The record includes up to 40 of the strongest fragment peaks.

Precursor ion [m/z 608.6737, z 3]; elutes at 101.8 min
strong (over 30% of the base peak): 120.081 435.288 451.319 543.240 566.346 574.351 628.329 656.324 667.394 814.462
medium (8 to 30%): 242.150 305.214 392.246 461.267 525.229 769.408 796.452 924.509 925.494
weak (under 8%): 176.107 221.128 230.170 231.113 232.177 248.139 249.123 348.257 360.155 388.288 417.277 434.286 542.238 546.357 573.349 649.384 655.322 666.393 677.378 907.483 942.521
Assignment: (tmtpro)-SC(triox)LLLQFTDK(tmtpro)
ID confidence: 0.90
Modified residues: a TMTpro tag on the N-terminus, trioxidation on C2 and a TMTpro tag on K10 | Mass error: -0.2 ppm | Bonds covered: 9 of 9 | Precursor neutral mass: 1822.999 Da | Order not shown by the fragments: none
Peak labels:
m/z 451.319: y1 +K(tmtpro)
m/z 566.346: y2 +D
m/z 667.394: y3 +T
m/z 814.462: y4 +F
m/z 942.521: y5 +Q
m/z 392.246: b1 +(tmtpro)-S
m/z 543.240: b2 +C(triox)
m/z 656.324: b3 +L
m/z 769.408: b4 +L
m/z 649.384: y3-H2O
m/z 796.452: y4-H2O
m/z 924.509: y5-H2O
m/z 925.494: y5-NH3
m/z 525.229: b2-H2O
m/z 628.329: a3
m/z 221.128: int. FT-CO
m/z 231.113: int. FT-H2O
m/z 242.150: int. LQ
m/z 249.123: int. FT
m/z 120.081: immonium F
m/z 305.214: tag ion

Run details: Sample source (organism): Rattus norvegicus. Experimental condition: material: hippocampus; time: aged (70 weeks old at start); tmt mix: ethanol gavage and water gavage rats; fraction: 11. Protein digestion was performed with trypsin. The experiment used Q Exactive HF as its mass spectrometer.